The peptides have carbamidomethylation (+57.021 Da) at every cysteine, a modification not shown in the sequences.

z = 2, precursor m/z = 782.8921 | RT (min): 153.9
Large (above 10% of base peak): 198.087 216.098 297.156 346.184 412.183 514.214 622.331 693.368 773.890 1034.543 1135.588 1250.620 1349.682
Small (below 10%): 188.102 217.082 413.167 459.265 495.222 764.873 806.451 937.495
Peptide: QSVDTPMIAYIGNR [99%]
Formula: C67H109N19O22S; Monoisotopic mass: 1563.7715 Da; Mass error: -1.2 ppm; Intensity explained: 98%; Bonds covered: 10 of 13; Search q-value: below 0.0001; Source protein: Glycine-glutamate dipeptide porin (opdP, Q88PG7); Location: 168-181; Organism: Pseudomonas putida
Ions assigned:
* 188.102 = a2
* 198.087 = b2-H2O
* 216.098 = b2
* 217.082 = int DT
* 297.156 = b3-H2O
* 346.184 = y3
* 412.183 = b4-H2O
* 413.167 = b4-NH3
* 459.265 = y4
* 514.214 = b5-NH3
* 622.331 = y5
* 693.368 = y6
* 773.890 = p-H2O 2+
* 806.451 = y7
* 937.495 = y8
* 1034.543 = y9
* 1135.588 = y10
* 1250.620 = y11
* 1349.682 = y12

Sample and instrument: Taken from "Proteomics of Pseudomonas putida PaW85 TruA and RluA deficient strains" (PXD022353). The sample comes from Pseudomonas putida KT2440. The protein sample was treated with trypsin for digestion. The mass spectrometer was LTQ Orbitrap XL.